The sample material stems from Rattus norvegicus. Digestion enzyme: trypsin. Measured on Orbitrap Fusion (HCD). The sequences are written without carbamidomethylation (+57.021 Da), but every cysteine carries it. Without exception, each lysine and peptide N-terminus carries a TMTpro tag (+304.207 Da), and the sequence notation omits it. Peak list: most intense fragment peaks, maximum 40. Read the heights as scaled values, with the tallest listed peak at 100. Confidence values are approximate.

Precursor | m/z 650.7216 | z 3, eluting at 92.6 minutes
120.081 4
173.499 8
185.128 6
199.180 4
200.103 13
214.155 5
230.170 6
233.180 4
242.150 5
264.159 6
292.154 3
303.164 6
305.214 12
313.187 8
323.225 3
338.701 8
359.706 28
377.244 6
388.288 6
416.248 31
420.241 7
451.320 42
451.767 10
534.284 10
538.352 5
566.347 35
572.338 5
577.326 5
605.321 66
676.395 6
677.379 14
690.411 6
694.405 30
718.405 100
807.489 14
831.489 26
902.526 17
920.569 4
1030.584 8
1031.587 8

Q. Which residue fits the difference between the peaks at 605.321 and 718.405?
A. It works out to 113.084, which fits leucine or isoleucine (L/I) (residue mass 113.084).

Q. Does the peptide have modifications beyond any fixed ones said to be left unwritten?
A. No, nothing to report.

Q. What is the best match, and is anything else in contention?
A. DNALLAQLIQDK
Probability: 0.99

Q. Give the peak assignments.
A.
451.32,y1
566.35,y2
694.41,y3
807.49,y4
920.57,y5
420.24,b1
534.28,b2
605.32,b3
718.41,b4
831.49,b5
902.53,b6
1030.58,b7
676.40,y3-18
677.38,y3-17
338.70,y3-18^2+
577.33,a3
690.41,a4
185.13,internal AL
200.10,internal AQ
214.16,internal QL-28
242.15,internal QL
313.19,internal LAQ
305.21,whole tag
1031.59,b7 iso1

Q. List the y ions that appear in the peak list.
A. y1, y2, y3, y4 and y5.